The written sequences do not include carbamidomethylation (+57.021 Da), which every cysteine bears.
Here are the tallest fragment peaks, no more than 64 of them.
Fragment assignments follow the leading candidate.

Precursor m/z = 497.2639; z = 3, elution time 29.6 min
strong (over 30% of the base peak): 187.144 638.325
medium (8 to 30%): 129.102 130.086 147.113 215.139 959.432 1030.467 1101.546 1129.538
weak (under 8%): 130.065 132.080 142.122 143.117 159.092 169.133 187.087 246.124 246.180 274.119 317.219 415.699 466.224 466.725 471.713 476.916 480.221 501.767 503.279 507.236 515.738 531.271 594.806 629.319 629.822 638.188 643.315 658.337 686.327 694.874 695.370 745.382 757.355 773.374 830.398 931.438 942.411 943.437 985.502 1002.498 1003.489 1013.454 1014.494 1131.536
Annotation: 147.113 is y1, 246.180 is y2, 317.219 is y3, 503.279 is y5, 745.382 is y7, 501.767 is y9(2+), 594.806 is y10(2+), 638.325 is y11(2+), 694.874 is y12(2+), 215.139 is b2, 129.102 is y1-H2O, 130.086 is y1-NH3, 985.502 is y9-NH3, 629.319 is y11-H2O(2+), 629.822 is y11-NH3(2+), 187.144 is a2, 246.124 is int. SW-CO, 274.119 is int. SW, 159.092 is Imm-W, 695.370 is y12(2+) isotope
Best candidate: TISWTRQNGEAVK (secure)
Modified residues: none | Monoisotopic mass: 1488.7685 Da | Precursor error: +0.9 ppm | Matched intensity: 69% | Cleavages seen: 9 of 12 | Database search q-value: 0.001 | From protein: Immunoglobulin heavy constant mu (IGHM, P01871)

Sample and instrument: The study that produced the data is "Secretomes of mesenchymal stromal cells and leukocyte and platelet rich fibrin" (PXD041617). The biological source of the sample is Homo sapiens. The proteins had been digested by trypsin. The instrument in this experiment was LTQ Orbitrap Elite; ions were fragmented by HCD.